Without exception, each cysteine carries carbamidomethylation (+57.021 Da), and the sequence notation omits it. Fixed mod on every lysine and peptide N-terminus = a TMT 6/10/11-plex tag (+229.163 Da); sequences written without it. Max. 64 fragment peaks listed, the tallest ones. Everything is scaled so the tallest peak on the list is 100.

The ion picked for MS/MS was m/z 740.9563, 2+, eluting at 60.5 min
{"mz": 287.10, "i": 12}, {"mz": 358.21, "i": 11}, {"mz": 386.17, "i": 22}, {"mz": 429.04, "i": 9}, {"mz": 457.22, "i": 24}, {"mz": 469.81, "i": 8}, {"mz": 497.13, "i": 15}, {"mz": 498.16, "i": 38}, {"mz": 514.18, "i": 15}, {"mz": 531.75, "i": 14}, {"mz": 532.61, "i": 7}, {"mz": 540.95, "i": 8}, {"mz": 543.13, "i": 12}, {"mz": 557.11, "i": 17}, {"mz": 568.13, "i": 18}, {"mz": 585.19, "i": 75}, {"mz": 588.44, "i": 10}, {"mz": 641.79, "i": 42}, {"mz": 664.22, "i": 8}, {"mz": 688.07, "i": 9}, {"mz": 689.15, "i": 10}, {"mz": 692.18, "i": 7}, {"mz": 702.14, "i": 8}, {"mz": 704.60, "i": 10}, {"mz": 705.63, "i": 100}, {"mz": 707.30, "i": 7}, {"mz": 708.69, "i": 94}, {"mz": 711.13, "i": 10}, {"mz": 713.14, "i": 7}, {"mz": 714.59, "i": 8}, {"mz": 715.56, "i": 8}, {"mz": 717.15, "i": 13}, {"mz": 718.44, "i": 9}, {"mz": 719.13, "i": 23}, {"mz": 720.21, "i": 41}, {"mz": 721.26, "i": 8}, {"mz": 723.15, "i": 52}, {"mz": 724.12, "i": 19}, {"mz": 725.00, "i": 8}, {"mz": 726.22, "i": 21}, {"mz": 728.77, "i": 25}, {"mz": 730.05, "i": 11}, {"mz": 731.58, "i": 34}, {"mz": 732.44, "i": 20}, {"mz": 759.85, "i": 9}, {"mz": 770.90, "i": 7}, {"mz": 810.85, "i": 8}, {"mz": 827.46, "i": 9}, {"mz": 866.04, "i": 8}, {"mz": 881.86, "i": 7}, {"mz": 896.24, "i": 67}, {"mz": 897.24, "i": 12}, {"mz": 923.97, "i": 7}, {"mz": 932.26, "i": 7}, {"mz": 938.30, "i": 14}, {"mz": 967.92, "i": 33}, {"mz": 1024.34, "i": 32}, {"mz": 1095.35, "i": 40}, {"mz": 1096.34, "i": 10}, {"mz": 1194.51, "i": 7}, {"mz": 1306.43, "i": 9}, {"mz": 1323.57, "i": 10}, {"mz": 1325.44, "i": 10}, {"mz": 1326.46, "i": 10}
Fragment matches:
  702.14 y6
  896.24 y8 +PP
  1024.34 y10 +GA
  1095.35 y11 +A
  1194.51 y12 +V
  287.10 b1 +G
  386.17 b2 +V
  457.22 b3 +A
  514.18 b4 +G
  585.19 b5 +A
  664.22 b6-18
  358.21 a2
  429.04 a3
  557.11 a5
  731.58 precursor-18(2+)
  897.24 y8 M+1
  1096.34 y11 M+1
Interpretation: GVAGAPPTVTLLR 0.99
Molecular formula: C64[13C]4H118N17[15N]O18 | Calculated monoisotopic mass: 1479.8976 Da | Mass error: +0.3 ppm | Explained intensity: 32% | Bond coverage: 6 of 12 | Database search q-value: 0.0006 | Source protein: Prolow-density lipoprotein receptor-related protein 1 (Lrp1, Q91ZX7) | Position in protein: 772-784 | Organism: Mus musculus | Precursor neutral mass: 1479.898 Da | Order not fixed by the main ion series: T8-R13

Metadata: Source species: Mus musculus. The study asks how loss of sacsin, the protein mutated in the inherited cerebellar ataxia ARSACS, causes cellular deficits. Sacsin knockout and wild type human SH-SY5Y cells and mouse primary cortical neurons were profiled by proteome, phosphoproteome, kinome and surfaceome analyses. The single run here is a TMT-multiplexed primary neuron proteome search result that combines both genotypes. Protein digestion was performed with trypsin. Ions fragmented via CID. Fragment masses are of low resolution, good to about 0.5 m/z.